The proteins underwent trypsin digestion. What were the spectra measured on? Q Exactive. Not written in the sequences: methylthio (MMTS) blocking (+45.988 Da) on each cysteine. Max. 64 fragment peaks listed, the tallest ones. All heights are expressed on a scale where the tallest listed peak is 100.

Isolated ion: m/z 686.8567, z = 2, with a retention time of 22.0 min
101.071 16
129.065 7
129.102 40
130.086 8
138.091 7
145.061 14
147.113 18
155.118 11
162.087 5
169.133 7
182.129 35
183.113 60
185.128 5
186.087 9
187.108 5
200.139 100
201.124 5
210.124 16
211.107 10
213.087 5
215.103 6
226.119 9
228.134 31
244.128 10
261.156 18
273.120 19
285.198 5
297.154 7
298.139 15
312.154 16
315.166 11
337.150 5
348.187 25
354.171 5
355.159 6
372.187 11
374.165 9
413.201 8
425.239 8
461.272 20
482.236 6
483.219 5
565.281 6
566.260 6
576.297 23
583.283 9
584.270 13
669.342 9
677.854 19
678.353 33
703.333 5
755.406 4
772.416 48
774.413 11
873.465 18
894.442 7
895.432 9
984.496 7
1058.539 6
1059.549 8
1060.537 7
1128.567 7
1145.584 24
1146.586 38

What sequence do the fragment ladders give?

Neutral mass 1371.699 Da (precursor m/z 686.8567, 2+).

Stepping through the y ions from the C-terminus, beginning from water plus a proton (19.018):
y1 147.113: +128.095 = K
y2 261.156: +114.043 = N
y3 348.187: +87.031 = S
y4 461.272: +113.085 = L/I
y5 576.297: +115.025 = D
y7 772.416: +196.119 = perhaps P + V (order unknown)
y8 873.465: +101.049 = T
y10 1058.539: +185.074 = perhaps A + N, or G + Q (order unknown)
y11 1145.584: +87.045 = S
Whole peptide (MH+) minus the last y ion: 227.12 = perhaps A + R, or L/I + N, or Q + V (order unknown)

b ladder, starting at 1.007 for a proton, read from the N-terminus:
b2 228.134: +227.127 = perhaps A + R, or L/I + N, or Q + V (order unknown)
b3 315.166: +87.032 = S
b4 372.187: +57.021 = G

Joining the ladders at b 372.187 and y 873.465: 128.06 = Q

Together the steps give {227.127}SGQT{196.119}DLSNK, with each open stretch written as its mass. Each L may be isoleucine.

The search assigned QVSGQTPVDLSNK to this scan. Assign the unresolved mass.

Gap 227.127 -> QV (227.127)
Gap 196.119 -> PV (196.121)
Whole peptide: calculated 1371.699 Da, measured 1371.699.

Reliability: 99%
Ion assignments: 200.139 -> a2, 183.113 -> int(LS-H2O), 772.416 -> y7, 129.102 -> y1-H2O, 228.134 -> b2, 348.187 -> y3, 1145.584 -> y11, 576.297 -> y5, 461.272 -> y4, 273.120 -> int(SGQ), 677.854 -> parent-H2O++, 147.113 -> y1, 873.465 -> y8, 261.156 -> y2, 101.071 -> a1, 312.154 -> int(PVD), 210.124 -> b2-H2O, 298.139 -> b3-NH3, 145.061 -> int(SG), 584.270 -> b6-NH3, 372.187 -> b4, 315.166 -> b3, 211.107 -> b2-NH3, 244.128 -> y2-NH3, 374.165 -> int(SGQT), 186.087 -> int(GQ), 583.283 -> b6-H2O, 425.239 -> int(PVDL), 130.086 -> y1-NH3, 1059.549 -> y10 iso1, 413.201 -> int(TPVD), 297.154 -> b3-H2O, 984.496 -> y9-NH3, 482.236 -> b5-H2O, 1058.539 -> y10, 215.103 -> int(VD), 355.159 -> b4-NH3, 187.108 -> int(VS), 483.219 -> b5-NH3, 201.124 -> int(LS)